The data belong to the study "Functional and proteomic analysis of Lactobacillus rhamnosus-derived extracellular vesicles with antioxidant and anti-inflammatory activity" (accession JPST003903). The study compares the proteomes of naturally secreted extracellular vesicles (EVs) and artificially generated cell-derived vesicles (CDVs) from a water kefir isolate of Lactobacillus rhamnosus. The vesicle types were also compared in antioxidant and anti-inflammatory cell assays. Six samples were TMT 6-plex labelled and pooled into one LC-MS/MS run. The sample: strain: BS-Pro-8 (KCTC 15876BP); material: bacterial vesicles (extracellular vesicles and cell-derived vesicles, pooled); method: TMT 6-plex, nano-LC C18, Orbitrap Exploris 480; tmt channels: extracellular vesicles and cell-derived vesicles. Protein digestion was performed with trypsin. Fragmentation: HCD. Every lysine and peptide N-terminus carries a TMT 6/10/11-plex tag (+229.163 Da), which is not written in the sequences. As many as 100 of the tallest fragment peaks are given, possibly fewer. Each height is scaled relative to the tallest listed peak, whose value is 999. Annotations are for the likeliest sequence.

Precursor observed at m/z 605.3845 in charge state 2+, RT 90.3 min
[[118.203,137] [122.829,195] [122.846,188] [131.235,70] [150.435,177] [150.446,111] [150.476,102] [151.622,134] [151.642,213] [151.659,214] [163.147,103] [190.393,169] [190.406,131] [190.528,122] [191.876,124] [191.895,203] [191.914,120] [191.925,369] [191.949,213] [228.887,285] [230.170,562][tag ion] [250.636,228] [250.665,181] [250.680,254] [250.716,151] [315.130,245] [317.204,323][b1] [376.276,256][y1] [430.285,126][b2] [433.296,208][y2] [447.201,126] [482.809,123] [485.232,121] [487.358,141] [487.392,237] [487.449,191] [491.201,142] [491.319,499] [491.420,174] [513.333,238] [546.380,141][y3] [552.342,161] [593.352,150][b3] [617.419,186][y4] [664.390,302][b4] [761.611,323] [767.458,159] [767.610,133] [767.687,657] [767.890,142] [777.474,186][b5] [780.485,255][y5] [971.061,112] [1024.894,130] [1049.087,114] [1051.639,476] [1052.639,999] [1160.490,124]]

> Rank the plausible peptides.
1. SIYALGK, probability 99%